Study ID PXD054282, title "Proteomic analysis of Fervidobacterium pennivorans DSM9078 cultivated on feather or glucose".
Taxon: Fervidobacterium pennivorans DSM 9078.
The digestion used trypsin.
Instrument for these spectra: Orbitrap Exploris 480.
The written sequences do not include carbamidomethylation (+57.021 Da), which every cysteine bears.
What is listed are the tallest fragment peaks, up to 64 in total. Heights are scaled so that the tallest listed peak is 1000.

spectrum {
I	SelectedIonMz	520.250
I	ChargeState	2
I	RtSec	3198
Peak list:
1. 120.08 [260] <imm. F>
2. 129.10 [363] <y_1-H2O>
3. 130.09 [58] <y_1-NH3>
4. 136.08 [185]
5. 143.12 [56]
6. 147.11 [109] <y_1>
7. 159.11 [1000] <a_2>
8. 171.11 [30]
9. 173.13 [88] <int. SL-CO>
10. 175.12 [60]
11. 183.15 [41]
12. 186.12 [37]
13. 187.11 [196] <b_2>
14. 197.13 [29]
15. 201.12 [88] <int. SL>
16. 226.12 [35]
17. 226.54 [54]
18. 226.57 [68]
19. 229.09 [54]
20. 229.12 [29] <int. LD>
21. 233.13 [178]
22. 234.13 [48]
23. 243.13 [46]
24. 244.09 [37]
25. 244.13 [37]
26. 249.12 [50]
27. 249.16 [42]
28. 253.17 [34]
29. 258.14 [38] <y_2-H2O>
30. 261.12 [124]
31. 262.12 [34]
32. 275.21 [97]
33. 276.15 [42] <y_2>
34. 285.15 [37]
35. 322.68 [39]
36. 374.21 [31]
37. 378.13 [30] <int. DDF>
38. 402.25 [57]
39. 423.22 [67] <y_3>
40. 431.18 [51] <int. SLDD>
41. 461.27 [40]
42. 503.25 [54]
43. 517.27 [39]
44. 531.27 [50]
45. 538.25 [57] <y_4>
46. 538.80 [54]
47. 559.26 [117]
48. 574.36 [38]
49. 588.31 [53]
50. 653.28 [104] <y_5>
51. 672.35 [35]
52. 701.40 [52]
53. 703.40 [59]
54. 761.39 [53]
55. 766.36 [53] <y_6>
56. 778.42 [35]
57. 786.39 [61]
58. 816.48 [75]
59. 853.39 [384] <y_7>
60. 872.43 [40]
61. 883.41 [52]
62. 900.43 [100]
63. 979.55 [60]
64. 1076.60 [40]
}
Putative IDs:
1) SVSLDDFEK (0.99)
Mods: none
Theoretical neutral mass: 1038.4870 Da
Explained intensity: 53%
Bond coverage: 7 of 8
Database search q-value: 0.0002